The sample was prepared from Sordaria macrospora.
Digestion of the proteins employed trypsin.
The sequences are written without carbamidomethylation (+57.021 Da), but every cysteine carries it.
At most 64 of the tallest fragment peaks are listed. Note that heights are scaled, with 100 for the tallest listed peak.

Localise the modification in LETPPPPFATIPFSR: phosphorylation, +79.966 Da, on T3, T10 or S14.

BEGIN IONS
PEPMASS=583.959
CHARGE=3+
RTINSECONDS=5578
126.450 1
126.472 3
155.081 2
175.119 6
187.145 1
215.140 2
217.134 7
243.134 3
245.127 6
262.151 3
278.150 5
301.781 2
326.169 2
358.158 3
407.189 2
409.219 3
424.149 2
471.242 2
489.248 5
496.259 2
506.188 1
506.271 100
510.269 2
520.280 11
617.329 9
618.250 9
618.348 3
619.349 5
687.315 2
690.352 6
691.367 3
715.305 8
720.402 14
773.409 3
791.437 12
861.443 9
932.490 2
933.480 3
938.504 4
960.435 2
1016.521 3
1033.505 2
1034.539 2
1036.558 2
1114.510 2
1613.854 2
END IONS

b5 at 618.250, y6 at 720.402 and y7 at 791.437 will fit T3 but will not fit T10. The ion evidence from y4 at 506.271, y6 at 720.402 and y7 at 791.437 matches a modified T3 and not a modification on S14. The site is T3, and the peptide is written LET[+79.9663]PPPPFATIPFSR.

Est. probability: 0.98
Peak annotations: {"y4": 506.27, "y6": 720.40, "y7": 791.44, "b5-H3PO4": 520.28, "b6-H3PO4": 617.33, "b5": 618.25, "b8-H3PO4": 861.44, "b6": 715.31, "y1": 175.12, "y2-NH3": 245.13, "y5": 619.35, "y4-NH3": 489.25, "y8": 938.50, "y3": 409.22, "b2": 243.13, "y2": 262.15, "b9-H3PO4": 932.49, "b3": 424.15, "b3-H3PO4": 326.17, "a2": 215.14, "int(PPPFA)": 510.27}